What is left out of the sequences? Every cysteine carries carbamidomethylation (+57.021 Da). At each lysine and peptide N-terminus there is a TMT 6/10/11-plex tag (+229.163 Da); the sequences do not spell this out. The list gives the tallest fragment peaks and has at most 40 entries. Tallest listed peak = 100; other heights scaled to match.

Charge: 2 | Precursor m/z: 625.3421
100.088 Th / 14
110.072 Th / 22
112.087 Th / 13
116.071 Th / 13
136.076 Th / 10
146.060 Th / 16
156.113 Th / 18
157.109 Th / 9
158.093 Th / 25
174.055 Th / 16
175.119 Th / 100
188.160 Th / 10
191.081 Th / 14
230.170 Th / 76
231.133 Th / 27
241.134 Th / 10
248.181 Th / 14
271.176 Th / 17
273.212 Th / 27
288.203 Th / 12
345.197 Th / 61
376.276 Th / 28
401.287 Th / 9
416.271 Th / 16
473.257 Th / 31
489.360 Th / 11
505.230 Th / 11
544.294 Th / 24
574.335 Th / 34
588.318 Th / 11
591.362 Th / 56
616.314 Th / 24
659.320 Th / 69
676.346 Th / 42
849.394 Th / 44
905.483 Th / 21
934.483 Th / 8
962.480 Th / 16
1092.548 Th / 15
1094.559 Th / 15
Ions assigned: 112.087 [R-NH3 immonium], 157.109 [y1-H2O], 158.093 [y1-NH3], 175.119 [y1], 230.170 [cleaved tag], 271.176 [y2-NH3], 288.203 [y2], 345.197 [b1], 401.287 [y3], 473.257 [b2], 544.294 [b3], 574.335 [y4-NH3], 591.362 [y4], 659.320 [b4], 849.394 [b5], 905.483 [y7], 934.483 [a6], 962.480 [b6]
Possible sequences: {"DQADW[Trp->Kynurenin]LLR": "fairly high, 90%"}
Formula: C52[13C]4H89N14[15N]O17; Mass error: +2.5 ppm; Cleavages seen: 7 of 7; Organism: Mus musculus; Order not shown by the fragments: none

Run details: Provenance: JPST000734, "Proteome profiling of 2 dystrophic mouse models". The origin of the sample is Mus musculus. The sample: strain: C57BL/6 background; material: tibialis anterior muscle; health: mixed: healthy and Duchenne muscular dystrophy models; time: 80 weeks of age; multiplexed genotypes: wild type, mdx, mdx52 (3 mice each); fraction: IEF fraction 20. The protease used was trypsin. Which instrument and fragmentation? Q Exactive and HCD.